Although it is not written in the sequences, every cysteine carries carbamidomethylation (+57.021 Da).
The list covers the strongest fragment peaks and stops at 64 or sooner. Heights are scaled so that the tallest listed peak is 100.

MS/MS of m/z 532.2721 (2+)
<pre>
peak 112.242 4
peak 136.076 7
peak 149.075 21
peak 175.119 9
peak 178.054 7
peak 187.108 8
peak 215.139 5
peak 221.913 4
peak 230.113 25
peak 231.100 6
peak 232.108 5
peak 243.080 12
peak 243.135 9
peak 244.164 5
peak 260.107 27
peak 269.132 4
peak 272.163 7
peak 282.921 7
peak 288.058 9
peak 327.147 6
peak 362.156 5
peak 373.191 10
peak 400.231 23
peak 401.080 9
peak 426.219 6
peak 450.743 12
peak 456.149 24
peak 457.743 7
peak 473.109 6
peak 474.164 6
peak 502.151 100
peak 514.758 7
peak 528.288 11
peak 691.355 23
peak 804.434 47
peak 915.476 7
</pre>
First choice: MQLYQPGAR
Confidence: 99%
Elemental formula: C46H74N14O13S
Calculated mass: 1062.5280 Da
Precursor error: +1.5 ppm
Protein's organism: Homo sapiens
Termini: one end was not made by the enzyme
Residues the ladder does not order: M1-Q2, P6-A8
Annotated peaks: 175.119 is y1, 400.231 is y4, 528.288 is y5, 691.355 is y6, 804.434 is y7, 260.107 is b2, 373.191 is b3, 915.476 is y8-NH3, 243.080 is b2-NH3, 136.076 is Y immonium

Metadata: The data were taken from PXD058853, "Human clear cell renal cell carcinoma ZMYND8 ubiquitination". The sample under study is from Homo sapiens. 293T cells expressing HA- or Flag-tagged ZMYND8, ubiquitin and SPOP; anti-HA/anti-Flag agarose pull-down, SDS elution, trypsin digestion; EASY-nLC 1200 reversed-phase nanoLC, Orbitrap Exploris 480, HCD MS/MS, data-dependent acquisition. Experimental condition: strain: HEK293T; material: cell lysate immunoprecipitate; genotype: overexpression of tagged ZMYND8, ubiquitin and SPOP. Protease: trypsin. Fragment peaks have been charge-reduced to 1+ wherever their charge could be determined.